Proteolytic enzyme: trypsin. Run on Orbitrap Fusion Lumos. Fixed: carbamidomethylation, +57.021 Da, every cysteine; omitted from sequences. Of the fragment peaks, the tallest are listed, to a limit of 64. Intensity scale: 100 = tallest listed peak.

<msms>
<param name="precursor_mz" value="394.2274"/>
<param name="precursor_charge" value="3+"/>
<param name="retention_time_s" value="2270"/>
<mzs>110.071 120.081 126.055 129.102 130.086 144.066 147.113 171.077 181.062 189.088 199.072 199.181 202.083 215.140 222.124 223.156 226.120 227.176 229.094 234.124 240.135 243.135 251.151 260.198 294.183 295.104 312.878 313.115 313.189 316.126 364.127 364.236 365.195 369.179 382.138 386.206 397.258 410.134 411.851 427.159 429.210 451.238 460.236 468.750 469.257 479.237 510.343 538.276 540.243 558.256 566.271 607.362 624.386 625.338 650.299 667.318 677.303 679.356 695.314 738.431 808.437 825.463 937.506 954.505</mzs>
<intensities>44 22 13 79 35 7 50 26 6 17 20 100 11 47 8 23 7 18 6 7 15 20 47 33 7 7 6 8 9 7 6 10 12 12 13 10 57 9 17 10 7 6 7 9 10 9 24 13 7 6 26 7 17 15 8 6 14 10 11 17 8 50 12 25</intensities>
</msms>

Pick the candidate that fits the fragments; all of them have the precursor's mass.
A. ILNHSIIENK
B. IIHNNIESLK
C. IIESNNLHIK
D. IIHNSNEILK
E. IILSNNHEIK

The peptide is IIESNNLHIK (C).

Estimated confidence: 99%
Fragment matches: 110.071 = imm(H); 129.102 = y1-18; 130.086 = y1-17; 147.113 = y1; 199.181 = a2; 202.083 = int SN; 215.140 = int IE-28; 223.156 = int LH-28; 227.176 = b2; 229.094 = int NN; 243.135 = int IE; 251.151 = int LH; 260.198 = y2; 316.126 = int SNN; 364.236 = int LHI; 365.195 = int NLH; 397.258 = y3; 429.210 = int SNNL; 468.750 = y8-18^2; 479.237 = int NNLH; 510.343 = y4; 607.362 = y5-17; 624.386 = y5; 738.431 = y6; 808.437 = y7-17; 825.463 = y7; 954.505 = y8